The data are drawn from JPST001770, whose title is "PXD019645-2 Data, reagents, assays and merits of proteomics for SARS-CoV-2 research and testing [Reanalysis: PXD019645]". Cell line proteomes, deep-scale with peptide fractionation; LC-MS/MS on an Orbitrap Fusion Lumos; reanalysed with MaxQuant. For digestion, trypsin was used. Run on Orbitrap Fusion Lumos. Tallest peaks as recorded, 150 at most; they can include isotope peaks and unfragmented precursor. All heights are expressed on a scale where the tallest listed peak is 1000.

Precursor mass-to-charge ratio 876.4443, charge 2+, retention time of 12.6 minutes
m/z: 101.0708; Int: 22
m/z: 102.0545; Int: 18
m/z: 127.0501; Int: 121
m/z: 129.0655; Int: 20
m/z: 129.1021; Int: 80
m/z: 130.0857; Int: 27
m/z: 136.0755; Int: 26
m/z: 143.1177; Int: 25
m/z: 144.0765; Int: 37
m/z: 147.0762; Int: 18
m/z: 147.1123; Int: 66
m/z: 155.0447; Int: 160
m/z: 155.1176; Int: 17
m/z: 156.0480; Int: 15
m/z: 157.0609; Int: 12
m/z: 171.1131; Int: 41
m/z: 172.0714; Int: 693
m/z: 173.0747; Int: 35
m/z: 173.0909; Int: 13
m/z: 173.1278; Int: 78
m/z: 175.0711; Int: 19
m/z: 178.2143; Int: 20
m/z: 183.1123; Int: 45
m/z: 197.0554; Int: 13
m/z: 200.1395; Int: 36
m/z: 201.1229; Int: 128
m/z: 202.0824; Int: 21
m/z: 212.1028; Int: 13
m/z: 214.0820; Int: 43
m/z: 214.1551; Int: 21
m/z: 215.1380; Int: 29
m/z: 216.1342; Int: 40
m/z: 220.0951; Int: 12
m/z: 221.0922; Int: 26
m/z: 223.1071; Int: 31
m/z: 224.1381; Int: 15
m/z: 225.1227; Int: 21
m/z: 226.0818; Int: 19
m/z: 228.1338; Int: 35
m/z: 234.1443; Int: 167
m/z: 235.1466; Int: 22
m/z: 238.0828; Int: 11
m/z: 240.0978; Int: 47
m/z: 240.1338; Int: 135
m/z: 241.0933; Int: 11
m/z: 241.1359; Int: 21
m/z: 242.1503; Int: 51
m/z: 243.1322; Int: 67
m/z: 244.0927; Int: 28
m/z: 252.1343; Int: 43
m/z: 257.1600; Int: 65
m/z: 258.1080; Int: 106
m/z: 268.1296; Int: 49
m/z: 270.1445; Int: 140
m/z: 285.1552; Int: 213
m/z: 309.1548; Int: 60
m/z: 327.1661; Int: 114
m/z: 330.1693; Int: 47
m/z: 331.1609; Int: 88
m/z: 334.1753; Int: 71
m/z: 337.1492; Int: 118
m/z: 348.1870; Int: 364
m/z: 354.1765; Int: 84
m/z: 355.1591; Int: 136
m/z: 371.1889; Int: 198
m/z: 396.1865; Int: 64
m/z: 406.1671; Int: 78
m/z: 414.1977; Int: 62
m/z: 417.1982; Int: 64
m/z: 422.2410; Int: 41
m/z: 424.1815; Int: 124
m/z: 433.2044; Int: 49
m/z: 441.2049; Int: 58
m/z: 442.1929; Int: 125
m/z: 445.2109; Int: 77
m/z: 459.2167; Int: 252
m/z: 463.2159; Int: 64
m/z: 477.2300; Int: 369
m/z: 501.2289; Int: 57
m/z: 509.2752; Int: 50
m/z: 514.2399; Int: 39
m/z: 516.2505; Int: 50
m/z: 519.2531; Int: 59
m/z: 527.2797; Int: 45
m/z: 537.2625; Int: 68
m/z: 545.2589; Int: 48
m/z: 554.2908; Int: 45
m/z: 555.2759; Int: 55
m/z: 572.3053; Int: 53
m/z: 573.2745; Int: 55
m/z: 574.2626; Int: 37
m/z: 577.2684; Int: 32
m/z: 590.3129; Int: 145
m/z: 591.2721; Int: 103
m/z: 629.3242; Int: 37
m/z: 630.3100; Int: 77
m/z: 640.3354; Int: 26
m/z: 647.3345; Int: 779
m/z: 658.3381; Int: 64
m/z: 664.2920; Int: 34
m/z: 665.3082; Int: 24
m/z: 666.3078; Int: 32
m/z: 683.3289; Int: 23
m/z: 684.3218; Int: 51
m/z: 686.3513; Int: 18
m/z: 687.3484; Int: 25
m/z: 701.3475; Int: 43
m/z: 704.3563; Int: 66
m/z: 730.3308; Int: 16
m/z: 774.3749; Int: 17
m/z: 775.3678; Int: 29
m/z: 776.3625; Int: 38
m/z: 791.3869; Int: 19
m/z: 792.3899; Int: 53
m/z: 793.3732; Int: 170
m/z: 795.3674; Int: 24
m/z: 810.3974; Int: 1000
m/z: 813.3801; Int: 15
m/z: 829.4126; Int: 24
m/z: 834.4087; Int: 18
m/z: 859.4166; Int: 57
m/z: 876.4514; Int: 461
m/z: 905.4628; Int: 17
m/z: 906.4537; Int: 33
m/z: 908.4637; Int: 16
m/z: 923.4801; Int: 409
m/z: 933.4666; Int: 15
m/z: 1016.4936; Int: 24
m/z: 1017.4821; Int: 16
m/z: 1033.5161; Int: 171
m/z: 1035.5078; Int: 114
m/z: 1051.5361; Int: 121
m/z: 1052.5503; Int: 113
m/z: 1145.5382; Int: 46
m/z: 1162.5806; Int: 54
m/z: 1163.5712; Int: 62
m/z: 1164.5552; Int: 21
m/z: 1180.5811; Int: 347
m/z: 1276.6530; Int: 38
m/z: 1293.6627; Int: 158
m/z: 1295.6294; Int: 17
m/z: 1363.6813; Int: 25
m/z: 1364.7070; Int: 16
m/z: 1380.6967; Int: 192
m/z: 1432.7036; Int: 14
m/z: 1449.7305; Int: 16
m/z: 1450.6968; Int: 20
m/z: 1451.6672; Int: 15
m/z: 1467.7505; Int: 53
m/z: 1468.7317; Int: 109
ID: GNLSSLEQIYGLENSK
Chance of being right: 99%
Modifications: none; Chemical formula: C75H122N20O28; Calculated mass: 1750.8737 Da; Mass error: +0.2 ppm; Share of listed intensity explained: 68%; Cleavages seen: 14 of 15; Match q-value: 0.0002; Neutral mass: 1750.874 Da
Annotated peaks:
imm Q	101.0708
imm E	102.0545
y1-H2O	129.1021
y1-NH3	130.0857
imm Y	136.0755
internal GL-CO	143.1177
a2	144.0765
internal SS-CO	147.0762
y1	147.1123
b2-NH3	155.0447
b2-NH3 isotope	156.0480
internal SS-H2O	157.0609
internal GL	171.1131
b2	172.0714
b2 isotope	173.0747
internal LS-CO	173.1278
internal SS	175.0711
internal LS-H2O	183.1123
internal NL-CO	200.1395
internal LS	201.1229
internal NS	202.0824
internal QI-CO	214.1551
internal LE-CO	215.1380
y2-H2O	216.1342
internal YG	221.0922
internal LE-H2O	225.1227
internal EN-H2O	226.0818
internal NL	228.1338
y2	234.1443
y2 isotope	235.1466
internal EQ-H2O	240.0978
internal QI	242.1503
internal LE	243.1322
internal EN	244.0927
a3	257.1600
internal EQ	258.1080
b3-NH3	268.1296
b3	285.1552
y3-NH3	331.1609
internal IYG	334.1753
y3	348.1870
b4-H2O	354.1765
b4-NH3	355.1591
internal LEQ	371.1889
internal GLEN	414.1977
internal SSLE	417.1982
b5-H2O	441.2049
b5-NH3	442.1929
b5	459.2167
internal YGLE	463.2159
y4	477.2300
b6-H2O	554.2908
b6-NH3	555.2759
b6	572.3053
y5	590.3129
y6-H2O	629.3242
y6-NH3	630.3100
y6	647.3345
b7-H2O	683.3289
b7-NH3	684.3218
b7	701.3475
y7-H2O	792.3899
y7-NH3	793.3732
y7	810.3974
y8-H2O	905.4628
y8-NH3	906.4537
y8	923.4801
y9	1051.5361
b11-NH3	1145.5382
b11	1162.5806
y10	1180.5811
y11	1293.6627
y12-NH3	1363.6813
y12	1380.6967
y13-H2O	1449.7305
y13-NH3	1450.6968